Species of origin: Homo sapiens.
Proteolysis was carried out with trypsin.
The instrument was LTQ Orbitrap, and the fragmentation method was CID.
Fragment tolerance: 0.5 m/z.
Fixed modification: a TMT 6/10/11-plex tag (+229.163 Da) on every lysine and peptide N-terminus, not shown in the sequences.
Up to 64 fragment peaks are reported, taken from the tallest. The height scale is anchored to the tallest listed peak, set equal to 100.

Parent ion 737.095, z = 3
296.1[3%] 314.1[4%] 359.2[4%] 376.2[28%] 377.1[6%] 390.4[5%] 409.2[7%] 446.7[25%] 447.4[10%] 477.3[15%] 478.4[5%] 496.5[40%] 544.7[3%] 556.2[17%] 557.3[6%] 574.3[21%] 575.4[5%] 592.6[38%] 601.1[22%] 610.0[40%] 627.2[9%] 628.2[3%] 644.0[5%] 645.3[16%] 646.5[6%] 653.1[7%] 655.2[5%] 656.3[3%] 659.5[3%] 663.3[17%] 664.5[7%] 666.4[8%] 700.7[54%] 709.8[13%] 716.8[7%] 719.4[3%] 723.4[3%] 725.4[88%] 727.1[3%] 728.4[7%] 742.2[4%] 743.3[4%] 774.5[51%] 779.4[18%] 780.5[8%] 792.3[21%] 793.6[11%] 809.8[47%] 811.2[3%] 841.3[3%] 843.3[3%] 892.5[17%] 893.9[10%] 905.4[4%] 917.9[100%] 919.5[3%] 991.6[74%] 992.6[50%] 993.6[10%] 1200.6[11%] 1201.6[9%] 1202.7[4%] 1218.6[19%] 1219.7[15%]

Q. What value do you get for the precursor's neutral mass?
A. (m/z − 1.00728) × 3 = 2208.263 Da.

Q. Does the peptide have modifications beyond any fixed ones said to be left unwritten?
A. No, there is none to report.

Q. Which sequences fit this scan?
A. EPPIIIVPESLEADTK
Reliability: 99%

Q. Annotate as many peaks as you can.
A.
y1+	376.2
y1+ isotope	377.1
b6++	446.7
y2+	477.3
y2+ isotope	478.4
b7++ or y7++	496.5
b8++	544.7
y3-H2O+	574.3
y3-H2O+ isotope	575.4
y9++	610.0
b10-H2O++	644.0
y4-H2O+	645.3
b10++	653.1
y10++	659.5
y4+	663.3
b4+	666.4
b11-H2O++	700.7
b11++	709.8
b5+	779.4
b5+ isotope	780.5
y5+	792.3
b13++	809.8
b6+	892.5
y6+	905.4
b15++	917.9
b7+	991.6
y9-H2O+	1200.6
y9-H2O+ isotope	1201.6
y9+	1218.6
y9+ isotope	1219.7

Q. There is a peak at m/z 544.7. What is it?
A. m/z 544.7 is assigned as b8++, that is, the first 8 residues (EPPIIIVP), charge 2+.

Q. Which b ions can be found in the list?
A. b4, b5, b6, b7, b8, b10, b11, b13 and b15.